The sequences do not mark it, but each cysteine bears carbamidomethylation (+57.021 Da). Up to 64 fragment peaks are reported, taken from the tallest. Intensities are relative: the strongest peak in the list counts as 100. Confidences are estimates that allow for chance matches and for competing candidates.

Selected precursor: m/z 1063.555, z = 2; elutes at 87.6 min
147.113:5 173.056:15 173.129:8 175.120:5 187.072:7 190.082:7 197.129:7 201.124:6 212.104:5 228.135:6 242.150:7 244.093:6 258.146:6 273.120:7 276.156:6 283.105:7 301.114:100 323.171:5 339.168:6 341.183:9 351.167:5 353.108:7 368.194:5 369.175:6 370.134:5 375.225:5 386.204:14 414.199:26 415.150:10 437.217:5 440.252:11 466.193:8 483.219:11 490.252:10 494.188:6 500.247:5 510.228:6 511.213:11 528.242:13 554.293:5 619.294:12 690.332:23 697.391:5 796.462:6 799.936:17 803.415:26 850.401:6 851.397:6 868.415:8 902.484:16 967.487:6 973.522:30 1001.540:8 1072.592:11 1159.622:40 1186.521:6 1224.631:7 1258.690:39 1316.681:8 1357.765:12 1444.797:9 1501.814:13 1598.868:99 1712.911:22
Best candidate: GDQINPGSVVSVAVLAEDVEK
Confidence: 99%
Modifications: none | Formula: C91H152N24O34 | Calculated mass: 2125.0903 Da | Matched intensity: 81% | Bonds covered: 19 of 20 | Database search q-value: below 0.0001 | Precursor neutral mass: 2125.095 Da
Annotated peaks: [(147.113, "y1"), (173.056, "b2"), (212.104, "int. NP"), (228.135, "int. IN"), (242.150, "int. QI"), (244.093, "int. DQ"), (258.146, "y2-H2O"), (273.120, "a3"), (276.156, "y2"), (283.105, "b3-H2O"), (301.114, "b3"), (341.183, "int. PGSV"), (375.225, "y3"), (386.204, "a4"), (414.199, "b4"), (440.252, "int. PGSVV"), (490.252, "y4"), (500.247, "a5"), (510.228, "b5-H2O"), (511.213, "b5-NH3"), (528.242, "b5"), (619.294, "y5"), (690.332, "y6"), (799.936, "y16(2+)"), (803.415, "y7"), (850.401, "b9-H2O"), (851.397, "b9-NH3"), (868.415, "b9"), (902.484, "y8"), (967.487, "b10"), (973.522, "y9"), (1072.592, "y10"), (1159.622, "y11"), (1224.631, "b13"), (1258.690, "y12"), (1357.765, "y13"), (1444.797, "y14"), (1501.814, "y15"), (1598.868, "y16"), (1712.911, "y17")]

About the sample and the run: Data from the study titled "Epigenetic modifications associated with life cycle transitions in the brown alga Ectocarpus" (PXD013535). Material from Ectocarpus siliculosus was analysed. Digested with trypsin. The instrument in this experiment was Q Exactive HF-X; ions were fragmented by HCD.